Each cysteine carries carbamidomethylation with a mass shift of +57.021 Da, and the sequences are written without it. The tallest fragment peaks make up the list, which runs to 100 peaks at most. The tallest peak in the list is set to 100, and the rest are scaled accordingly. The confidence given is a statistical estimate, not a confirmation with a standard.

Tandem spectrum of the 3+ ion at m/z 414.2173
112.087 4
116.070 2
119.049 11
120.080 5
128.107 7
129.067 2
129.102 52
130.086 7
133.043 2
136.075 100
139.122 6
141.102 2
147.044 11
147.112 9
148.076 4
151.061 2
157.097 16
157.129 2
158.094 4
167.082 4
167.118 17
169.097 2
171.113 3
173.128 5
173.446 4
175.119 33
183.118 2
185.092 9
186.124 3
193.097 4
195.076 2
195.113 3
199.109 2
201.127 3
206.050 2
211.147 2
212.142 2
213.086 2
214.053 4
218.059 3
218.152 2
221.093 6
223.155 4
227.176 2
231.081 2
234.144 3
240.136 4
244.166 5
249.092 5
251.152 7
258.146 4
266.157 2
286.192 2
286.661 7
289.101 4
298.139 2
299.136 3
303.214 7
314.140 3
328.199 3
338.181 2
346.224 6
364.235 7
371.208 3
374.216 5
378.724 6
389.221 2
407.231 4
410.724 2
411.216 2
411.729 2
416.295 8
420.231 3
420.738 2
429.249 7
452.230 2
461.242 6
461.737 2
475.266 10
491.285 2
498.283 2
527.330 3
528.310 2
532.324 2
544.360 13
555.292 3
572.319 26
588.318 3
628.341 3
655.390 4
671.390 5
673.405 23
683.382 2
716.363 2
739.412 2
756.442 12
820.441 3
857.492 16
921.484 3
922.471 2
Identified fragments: 175.12 y(1)+ +R, 303.21 y(2)+ +K, 416.30 y(3)+ +I, 544.36 y(4)+ +Q, 673.41 y(5)+ +E, 820.44 y(6)+ +M(+15.99), 410.72 y(6)++, 921.48 y(7)+ +T, 461.24 y(7)++, 221.09 b(2)+ +YG, 158.09 y(1)-NH3+, 286.19 y(2)-NH3+, 527.33 y(4)-NH3+, 655.39 y(5)-H2O+, 328.20 y(5)-H2O++, 756.44 y(6)-CH4SO+, 378.72 y(6)-CH4SO++, 429.25 y(7)-CH4SO++, 193.10 a(2)+, 240.14 GVT-H2O internal, 258.15 GVT internal, 112.09 R-NH3 immonium, 136.08 Y immonium
Ranking:
1. YGVTM(+15.99)EQIKR (0.99)
Modified residues: oxidation on M5; Elemental formula: C53H89N15O17S; Theoretical neutral mass: 1239.6282 Da; Intensity explained: 40%; Bond coverage: 8 of 9; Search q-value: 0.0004

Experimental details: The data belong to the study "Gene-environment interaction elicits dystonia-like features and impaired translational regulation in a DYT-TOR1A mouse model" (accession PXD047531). Sample organism: Mus musculus. Sample details: material: cerebral cortex; treatment: naive (no nerve injury); fraction: 5. Proteolysis was carried out with trypsin. Acquisition: HCD on Orbitrap Fusion.